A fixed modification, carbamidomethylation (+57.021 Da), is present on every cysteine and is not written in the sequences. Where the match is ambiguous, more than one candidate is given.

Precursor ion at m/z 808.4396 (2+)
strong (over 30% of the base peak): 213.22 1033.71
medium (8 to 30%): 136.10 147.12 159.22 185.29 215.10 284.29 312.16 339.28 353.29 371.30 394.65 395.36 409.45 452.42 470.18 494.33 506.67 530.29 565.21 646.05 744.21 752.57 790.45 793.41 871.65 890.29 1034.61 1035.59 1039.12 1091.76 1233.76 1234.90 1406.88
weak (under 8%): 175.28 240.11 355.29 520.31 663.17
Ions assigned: 175.28 y1 | 1033.71 y9 | 1233.76 y11 | 213.22 b2 | 312.16 b3 | 790.45 y7-NH3 | 395.36 y7-H2O²⁺ | 452.42 b5-H2O | 185.29 a2 | 284.29 a3 | 355.29 a4 | 470.18 b5 or y4-H2O | 1034.61 y9 M+1 | 1234.90 y11 M+1
Matches:
#1 VIVASIPEMTSAELR (90%)
Mods: none | Theoretical neutral mass: 1614.8651 Da | Precursor mass error: -0.3 ppm | Share of listed intensity explained: 53% | Cleavages seen: 5 of 14 | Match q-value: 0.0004 | Source protein: NYN domain-containing protein (DR_1997, Q9RSX3) | Position in protein: 195-209 | Measured neutral mass: 1614.865 Da | Residues whose order the peaks leave open: V1-I2, S5-I6, P7-L14

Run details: Peptides were generated by digestion with trypsin. MS/MS fragmentation: HCD. Fragment tolerance: 0.5 m/z.